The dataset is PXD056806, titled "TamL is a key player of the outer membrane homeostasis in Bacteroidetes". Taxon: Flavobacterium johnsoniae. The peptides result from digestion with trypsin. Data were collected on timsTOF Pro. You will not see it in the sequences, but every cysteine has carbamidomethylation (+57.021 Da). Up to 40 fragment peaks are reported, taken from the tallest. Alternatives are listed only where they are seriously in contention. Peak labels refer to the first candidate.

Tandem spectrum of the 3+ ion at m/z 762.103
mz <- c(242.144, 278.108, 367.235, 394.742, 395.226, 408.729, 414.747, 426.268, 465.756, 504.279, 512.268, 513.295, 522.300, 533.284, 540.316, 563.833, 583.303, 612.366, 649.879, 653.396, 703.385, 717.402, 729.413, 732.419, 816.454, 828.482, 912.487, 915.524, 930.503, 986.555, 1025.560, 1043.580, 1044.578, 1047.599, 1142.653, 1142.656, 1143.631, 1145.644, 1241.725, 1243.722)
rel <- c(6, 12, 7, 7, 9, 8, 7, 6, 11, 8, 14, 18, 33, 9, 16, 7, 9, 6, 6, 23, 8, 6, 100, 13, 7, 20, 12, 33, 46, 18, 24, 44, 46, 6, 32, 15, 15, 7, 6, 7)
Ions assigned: y5 at 533.284; y7 at 729.413; y8 at 828.482; y8²⁺ at 414.747; y9 at 915.524; y10 at 986.555; y11²⁺ at 522.300; y12 at 1142.653; b5 at 540.316; b6 at 653.396; b7 at 816.454; b8 at 930.503; b9 at 1043.580; b10 at 1142.656; b11 at 1241.725; y11-H2O²⁺ at 513.295; b4-NH3 at 395.226; b8-H2O at 912.487; b9-H2O at 1025.560; internal NIVV at 426.268; internal VQIY at 504.279; internal PVSLD at 512.268; b9 iso1 at 1044.578
Sequences that fit:
* QALVQIYNIVVGASVPVSLDAK - 0.99
Matched intensity: 80%
Bonds covered: 12 of 21
Species: Flavobacterium johnsoniae